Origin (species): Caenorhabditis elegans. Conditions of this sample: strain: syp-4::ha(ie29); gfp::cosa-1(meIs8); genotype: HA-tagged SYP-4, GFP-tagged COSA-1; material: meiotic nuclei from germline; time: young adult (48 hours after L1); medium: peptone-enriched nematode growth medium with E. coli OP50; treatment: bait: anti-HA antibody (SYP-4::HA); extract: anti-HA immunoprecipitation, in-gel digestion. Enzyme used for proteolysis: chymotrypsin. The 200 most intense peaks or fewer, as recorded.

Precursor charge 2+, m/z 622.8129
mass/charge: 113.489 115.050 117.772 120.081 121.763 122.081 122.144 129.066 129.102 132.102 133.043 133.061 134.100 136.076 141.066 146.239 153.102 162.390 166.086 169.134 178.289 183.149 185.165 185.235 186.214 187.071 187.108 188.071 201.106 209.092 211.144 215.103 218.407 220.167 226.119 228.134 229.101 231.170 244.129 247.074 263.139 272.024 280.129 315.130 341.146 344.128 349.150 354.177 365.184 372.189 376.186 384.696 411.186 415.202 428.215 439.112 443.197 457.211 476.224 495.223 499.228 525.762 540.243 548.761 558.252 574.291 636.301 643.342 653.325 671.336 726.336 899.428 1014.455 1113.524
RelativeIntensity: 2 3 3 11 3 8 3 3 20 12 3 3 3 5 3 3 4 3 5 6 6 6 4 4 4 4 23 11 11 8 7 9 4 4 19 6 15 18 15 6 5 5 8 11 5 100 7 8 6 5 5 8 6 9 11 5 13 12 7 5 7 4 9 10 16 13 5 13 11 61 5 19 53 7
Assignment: DKQGELPMDVL
How sure: secure
Next best: none close
Formula: C53H89N13O19S
Calculated mass: 1243.6118 Da
Backbone bonds with an ion: 8 of 10
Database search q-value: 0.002
Protein: Isobutyryl-CoA dehydrogenase, mitochondrial (acdh-9, Q95YB2)
Residues: 54-64
Precursor neutral mass: 1243.611 Da
Order not shown by the fragments: D1-K2, G4-E5
Interpreted peaks: y1 = 132.102; y2 = 231.170; y5 = 574.291; b2 = 244.129; b3 = 372.189; b5 = 558.252; b6 = 671.336; b7(2+) = 384.696; b8 = 899.428; b9 = 1014.455; b10 = 1113.524; b2-H2O = 226.119; b3-H2O = 354.177; b5-H2O = 540.243; b6-H2O = 653.325; b7-NH3(2+) = 376.186; a6 = 643.342; internal QGE = 315.130; internal PMD = 344.128; internal QGEL = 428.215; internal PMDV = 443.197; internal LPMD = 457.211